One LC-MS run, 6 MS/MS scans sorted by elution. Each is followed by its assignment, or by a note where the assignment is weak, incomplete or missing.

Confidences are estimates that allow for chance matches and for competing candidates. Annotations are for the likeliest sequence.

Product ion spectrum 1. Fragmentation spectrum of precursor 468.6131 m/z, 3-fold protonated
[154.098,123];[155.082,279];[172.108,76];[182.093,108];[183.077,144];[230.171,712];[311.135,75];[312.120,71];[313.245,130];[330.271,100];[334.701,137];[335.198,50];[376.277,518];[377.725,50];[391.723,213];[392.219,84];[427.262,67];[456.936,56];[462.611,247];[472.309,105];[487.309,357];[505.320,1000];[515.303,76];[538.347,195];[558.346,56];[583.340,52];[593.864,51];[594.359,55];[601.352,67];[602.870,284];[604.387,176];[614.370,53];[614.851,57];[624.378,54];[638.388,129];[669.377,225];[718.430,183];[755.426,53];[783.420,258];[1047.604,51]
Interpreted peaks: y1 +K(tmt) at 376.277; y2 +E at 505.320; y3 +V at 604.387; y4 +N at 718.430; y5 2+ +K(tmt) at 538.347; y6 2+ +E at 602.870; y7 2+ +A at 638.388; y2-H2O at 487.309; y6-H2O 2+ at 593.864; y6-NH3 2+ at 594.359; b2-H2O at 182.093; b2-NH3 at 183.077; b3-H2O at 311.135; b3-NH3 at 312.120; b4-NH3 at 669.377; b4-H2O 2+ at 334.701; b5-NH3 at 783.420; b5-H2O 2+ at 391.723; a2 at 172.108; parent-H2O 3+ at 462.611; K(tmt)N internal at 472.309; AEK(tmt) internal at 558.346; EK(tmt)N-H2O internal at 583.340; EK(tmt)N internal at 601.352; tag ion at 230.171
Potential peptides:
  QAEK(tmt)NVEK(tmt) (99%)

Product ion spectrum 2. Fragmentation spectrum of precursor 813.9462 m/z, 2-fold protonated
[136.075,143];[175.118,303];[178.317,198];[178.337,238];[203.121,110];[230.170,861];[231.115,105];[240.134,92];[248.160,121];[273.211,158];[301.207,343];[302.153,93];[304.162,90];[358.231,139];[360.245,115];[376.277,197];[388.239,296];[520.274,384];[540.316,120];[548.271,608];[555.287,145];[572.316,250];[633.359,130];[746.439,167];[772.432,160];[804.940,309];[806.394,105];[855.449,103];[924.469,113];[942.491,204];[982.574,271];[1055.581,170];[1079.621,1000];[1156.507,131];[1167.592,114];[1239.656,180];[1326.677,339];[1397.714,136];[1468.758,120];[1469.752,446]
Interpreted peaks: y1 +R at 175.118; y6 at 572.316; y8 +SL at 772.432; y10 +PI at 982.574; y11 +P at 1079.621; y11 2+ at 540.316; y12 +C(cam) at 1239.656; y13 +S at 1326.677; b1 +(tmt)-A at 301.207; b2 +S at 388.239; b3 +C(cam) at 548.271; b6 +PPI at 855.449; b7 +S at 942.491; b8 +L at 1055.581; y6-NH3 at 555.287; b7-H2O at 924.469; a1 at 273.211; a2 at 360.245; a3 at 520.274; parent-H2O 2+ at 804.940; PAA internal at 240.134; tag ion at 230.170
Potential peptides:
  (tmt)-ASC(cam)PPISLPAAASR (99%)
Cleavage: one end was not made by the enzyme

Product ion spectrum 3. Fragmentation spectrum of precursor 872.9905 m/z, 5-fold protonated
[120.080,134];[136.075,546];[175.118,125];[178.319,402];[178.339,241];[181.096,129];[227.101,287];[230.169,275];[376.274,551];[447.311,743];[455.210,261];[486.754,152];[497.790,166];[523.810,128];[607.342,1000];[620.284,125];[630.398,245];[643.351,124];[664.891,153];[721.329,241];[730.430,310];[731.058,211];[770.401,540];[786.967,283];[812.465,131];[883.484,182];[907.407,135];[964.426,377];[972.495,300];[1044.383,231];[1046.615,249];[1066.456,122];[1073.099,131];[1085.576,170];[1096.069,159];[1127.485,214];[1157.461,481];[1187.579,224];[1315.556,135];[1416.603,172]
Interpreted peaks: y1 +K(tmt) at 376.274; y2 +A at 447.311; y3 +C(cam) at 607.342; y4 +Y at 770.401; y5 +L at 883.484; b9 at 1044.383; b10 +I at 1157.461; PE internal at 227.101; PELD internal at 455.210; imm(F) at 120.080; imm(Y) at 136.075; tag ion at 230.169
Potential peptides:
  VSMEDAHNC(cam)IPELDSETAMFSVYDGHGGEEVALYC(cam)AK(tmt) (60%)

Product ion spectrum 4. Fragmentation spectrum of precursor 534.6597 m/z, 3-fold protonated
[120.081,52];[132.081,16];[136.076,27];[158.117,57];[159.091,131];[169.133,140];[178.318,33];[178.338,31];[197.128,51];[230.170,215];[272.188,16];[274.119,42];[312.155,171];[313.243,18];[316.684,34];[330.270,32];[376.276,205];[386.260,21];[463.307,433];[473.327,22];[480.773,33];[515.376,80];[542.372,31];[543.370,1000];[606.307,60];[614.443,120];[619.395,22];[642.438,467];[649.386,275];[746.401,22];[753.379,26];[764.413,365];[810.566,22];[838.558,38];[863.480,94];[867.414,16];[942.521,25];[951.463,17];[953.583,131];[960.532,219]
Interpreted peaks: y1 +K(tmt) at 376.276; y2 +S at 463.307; y3 +W at 649.386; y4 +D at 764.413; y5 +V at 863.480; y6 +P at 960.532; y6 2+ at 480.773; b2 +(tmt)-IK(lac) at 543.370; b2 2+ at 272.188; b3 +V at 642.438; b5 +PV at 838.558; b6 +D at 953.583; y3-NH3 2+ at 316.684; y4-H2O at 746.401; y6-H2O at 942.521; a2 at 515.376; a3 at 614.443; a5 at 810.566; VP-CO internal at 169.133; VP internal at 197.128; WS internal at 274.119; PVD internal at 312.155; imm(W) at 159.091; tag ion at 230.170
Potential peptides:
  (tmt)-IK(lac)VPVDWSK(tmt) (75%)

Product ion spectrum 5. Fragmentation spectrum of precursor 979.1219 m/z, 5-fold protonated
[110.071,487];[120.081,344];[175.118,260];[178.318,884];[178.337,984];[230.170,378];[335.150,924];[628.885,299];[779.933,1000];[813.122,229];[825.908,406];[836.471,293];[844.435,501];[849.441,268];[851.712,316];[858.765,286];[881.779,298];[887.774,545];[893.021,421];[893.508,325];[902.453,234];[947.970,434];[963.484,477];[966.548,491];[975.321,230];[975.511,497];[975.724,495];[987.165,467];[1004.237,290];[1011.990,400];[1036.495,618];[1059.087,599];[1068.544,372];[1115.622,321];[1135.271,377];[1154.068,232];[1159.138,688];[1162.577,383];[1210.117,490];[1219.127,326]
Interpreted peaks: y1 +R at 175.118; y2 +C(cam) at 335.150; y12 2+ at 779.933; y13 2+ +L at 836.471; y14 2+ +L at 893.021; y15 2+ +F at 966.548; y17 2+ +NA at 1059.087; y18 2+ +L at 1115.622; y19 2+ +S at 1159.138; b10 2+ at 825.908; b12 2+ +LM at 947.970; b13 2+ +Q at 1011.990; b14 2+ +I at 1068.544; b16 2+ +TS at 1162.577; b17 2+ +L at 1219.127; b18 3+ +H at 858.765; b19 3+ +S at 887.774; b21 3+ +LN at 963.484; b22 3+ +A at 987.165; b16-NH3 2+ at 1154.068; b17-H2O 2+ at 1210.117; parent-H2O 5+ at 975.321; parent-NH3 5+ at 975.511; imm(H) at 110.071; imm(F) at 120.081; tag ion at 230.170
Potential peptides:
  (tmt)-AC(cam)TTEEDQEK(tmt)LMQITSLHSLNAFLLPIK(tmt)TVGVQGDC(cam)R picked at isotope +1 (90%)

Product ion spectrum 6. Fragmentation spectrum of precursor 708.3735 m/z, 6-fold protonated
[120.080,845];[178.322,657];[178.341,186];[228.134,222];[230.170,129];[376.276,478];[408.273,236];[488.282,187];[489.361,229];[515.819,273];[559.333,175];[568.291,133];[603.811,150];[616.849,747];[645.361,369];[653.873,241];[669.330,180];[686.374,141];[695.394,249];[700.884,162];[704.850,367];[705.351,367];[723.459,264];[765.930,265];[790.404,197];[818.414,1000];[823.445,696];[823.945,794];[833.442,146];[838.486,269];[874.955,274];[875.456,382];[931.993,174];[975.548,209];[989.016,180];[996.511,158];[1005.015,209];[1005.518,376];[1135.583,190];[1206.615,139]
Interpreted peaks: y1 +K(tmt) at 376.276; y2 +L at 489.361; y4 +SF at 723.459; y5 +D at 838.486; y6 +H at 975.548; y6 2+ at 488.282; y7 +C(cam) at 1135.583; y7 2+ at 568.291; y8 +A at 1206.615; y8 2+ at 603.811; y9 2+ +M at 669.330; y10 2+ +A at 704.850; y13 2+ +GGL at 818.414; y14 2+ +I at 874.955; b3 2+ +(tmt)-K(tmt)LD at 408.273; b5 2+ +TN at 515.819; b6 2+ +S at 559.333; b7 2+ +D at 616.849; b8 2+ +G at 645.361; b10 2+ +QL at 765.930; b11 2+ +D at 823.445; b14 2+ +FSE at 1005.015; b14-NH3 2+ at 996.511; LN internal at 228.134; imm(F) at 120.080; tag ion at 230.170; y10 2+ iso1 at 705.351; b11 2+ iso1 at 823.945; y14 2+ iso1 at 875.456; b14 2+ iso1 at 1005.518
Potential peptides:
  (tmt)-K(tmt)LDTNSDGQLDFSEFLNLIGGLAMAC(cam)HDSFLK(tmt) picked at isotope +1 (95%)

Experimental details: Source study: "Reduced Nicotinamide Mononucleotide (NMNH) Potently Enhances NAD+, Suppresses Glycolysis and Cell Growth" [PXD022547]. Sample: Homo sapiens. Recorded for this sample: material: cultured cells. The digestion used trypsin. MS/MS on Orbitrap Fusion Lumos, fragmentation by HCD.